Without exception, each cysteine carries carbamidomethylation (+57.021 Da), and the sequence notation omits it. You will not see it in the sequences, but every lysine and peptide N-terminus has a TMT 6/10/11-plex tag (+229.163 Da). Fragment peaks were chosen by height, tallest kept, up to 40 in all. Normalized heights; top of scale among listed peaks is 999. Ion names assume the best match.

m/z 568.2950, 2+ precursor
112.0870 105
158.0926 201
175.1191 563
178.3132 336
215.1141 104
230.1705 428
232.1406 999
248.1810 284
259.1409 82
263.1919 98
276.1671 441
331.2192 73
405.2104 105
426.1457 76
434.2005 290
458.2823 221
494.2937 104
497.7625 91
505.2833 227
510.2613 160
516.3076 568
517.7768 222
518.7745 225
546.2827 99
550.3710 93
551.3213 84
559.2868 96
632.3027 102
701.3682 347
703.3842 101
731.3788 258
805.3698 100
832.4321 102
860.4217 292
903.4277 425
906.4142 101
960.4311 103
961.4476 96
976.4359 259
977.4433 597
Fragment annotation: 175.1191: y1, 276.1671: y2, 405.2104: y3, 805.3698: y7, 331.2192: b1, 505.2833: b3, 731.3788: b5, 860.4217: b6, 158.0926: y1-17, 259.1409: y2-17, 703.3842: a5, 832.4321: a6, 559.2868: precursor-18^2, 112.0870: immonium R-17, 230.1705: whole tag
Assignment: TSSPEETR
Confidence: 99%
Also possible: none
Mods: only the fixed ones
Molecular formula: C43[13C]4H79N12[15N]O19
Species: Arabidopsis thaliana
Observed mass: 1134.575 Da
Order taken from the database: P4-E5

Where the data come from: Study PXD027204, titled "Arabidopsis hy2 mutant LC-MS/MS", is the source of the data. Taxonomy: Arabidopsis thaliana. The sample: strain: Col-4; material: seedlings; genotype: wild type; medium: half-strength Murashige and Skoog, 1% sucrose, agar; fraction: 5. Enzymatic digestion was performed using trypsin. Fragmentation was carried out by HCD, with Orbitrap Fusion Lumos as the instrument.